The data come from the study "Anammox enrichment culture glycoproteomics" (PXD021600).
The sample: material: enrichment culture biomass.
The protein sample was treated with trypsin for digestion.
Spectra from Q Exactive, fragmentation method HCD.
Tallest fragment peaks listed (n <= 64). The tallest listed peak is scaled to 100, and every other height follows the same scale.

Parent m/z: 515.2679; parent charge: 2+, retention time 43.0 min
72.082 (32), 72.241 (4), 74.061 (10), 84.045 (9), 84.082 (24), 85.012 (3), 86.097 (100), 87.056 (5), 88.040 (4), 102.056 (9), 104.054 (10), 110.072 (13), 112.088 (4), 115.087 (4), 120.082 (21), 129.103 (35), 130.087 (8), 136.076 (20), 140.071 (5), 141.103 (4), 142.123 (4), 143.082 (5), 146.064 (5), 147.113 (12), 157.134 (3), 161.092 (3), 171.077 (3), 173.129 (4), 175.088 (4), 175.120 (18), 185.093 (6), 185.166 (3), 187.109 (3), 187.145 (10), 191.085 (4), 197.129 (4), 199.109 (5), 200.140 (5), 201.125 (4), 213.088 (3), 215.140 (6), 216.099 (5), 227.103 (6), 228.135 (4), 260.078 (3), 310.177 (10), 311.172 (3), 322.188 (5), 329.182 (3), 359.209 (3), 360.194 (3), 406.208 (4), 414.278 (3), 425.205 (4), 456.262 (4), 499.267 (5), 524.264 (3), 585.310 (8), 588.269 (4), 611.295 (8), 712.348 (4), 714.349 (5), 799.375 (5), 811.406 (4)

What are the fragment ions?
[(147.11, "y(1)+ +K"), (310.18, "y(2)+ +Y"), (425.21, "y(3)+ +D"), (588.27, "y(4)+ +Y"), (215.14, "b(2)+ +IT"), (329.18, "b(3)+ +N"), (129.10, "y(1)-H2O+"), (130.09, "y(1)-NH3+"), (197.13, "b(2)-H2O+"), (311.17, "b(3)-H2O+"), (187.15, "a(2)+"), (74.06, "T immonium"), (84.08, "K-NH3 immonium"), (86.10, "L/I immonium"), (87.06, "N immonium"), (88.04, "D immonium"), (136.08, "Y immonium")]

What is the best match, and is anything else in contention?
ITNIYDYK - 99%

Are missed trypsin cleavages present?
The peptide contains none.

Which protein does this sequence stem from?
PDZ domain-containing protein (KSMBR1_3243, Q1PUT2, Kuenenia stuttgartiensis), residues 963 to 970 (other genes whose proteins hold it: 1).

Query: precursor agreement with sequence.
The m/z should be 515.2662 in theory, so the error is +3.3 ppm.